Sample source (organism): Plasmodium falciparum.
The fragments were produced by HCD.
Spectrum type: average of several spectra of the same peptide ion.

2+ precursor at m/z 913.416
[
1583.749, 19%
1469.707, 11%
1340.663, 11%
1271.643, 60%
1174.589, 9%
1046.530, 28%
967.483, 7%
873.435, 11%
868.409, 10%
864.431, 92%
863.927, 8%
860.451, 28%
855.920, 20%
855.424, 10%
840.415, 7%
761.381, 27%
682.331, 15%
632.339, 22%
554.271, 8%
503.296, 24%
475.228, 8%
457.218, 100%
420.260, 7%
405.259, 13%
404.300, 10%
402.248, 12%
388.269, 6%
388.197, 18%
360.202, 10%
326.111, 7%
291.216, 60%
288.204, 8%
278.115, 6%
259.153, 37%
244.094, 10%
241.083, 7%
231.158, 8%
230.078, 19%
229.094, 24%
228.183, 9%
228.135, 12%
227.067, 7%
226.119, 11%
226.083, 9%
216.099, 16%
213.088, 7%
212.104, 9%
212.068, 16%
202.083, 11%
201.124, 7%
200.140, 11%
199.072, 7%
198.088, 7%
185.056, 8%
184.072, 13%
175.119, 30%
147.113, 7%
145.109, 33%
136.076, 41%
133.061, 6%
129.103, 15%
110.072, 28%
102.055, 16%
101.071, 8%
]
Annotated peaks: 457.218: b3-H3PO4, 864.431: prec-H3PO4++, 1271.643: y10, 259.153: b1, 145.109: intact tag, 175.119: y1, 1046.530: y8, 860.451: y7, 761.381: y6, 503.296: y4, 632.339: y5, 388.197: b2, 102.055: immonium E, 216.099: internal-TN, 682.331: b5-H3PO4, 228.135: internal-NI, 402.248: y3, 1340.663: y11-H3PO4, 1469.707: y12-H3PO4, 200.140: internal-NI-CO, 226.119: internal-PQ, 360.202: a2, 868.409: b6-H3PO4, 1174.589: y9, 101.071: immonium Q, 288.204: y2, 554.271: b4-H3PO4, 231.158: a1, 198.088: internal-TN-H2O, 967.483: b7-H3PO4
First choice: [iTRAQ4plex]-NES[Phospho]PQWVEETNIR, 99%
Chemical formula: C72[13C]3H117N21[15N]O29P
Theoretical neutral mass: 1824.8165 Da
Matched intensity: 60%
Backbone bonds with an ion: 12 of 12
Stretches of unproven order: none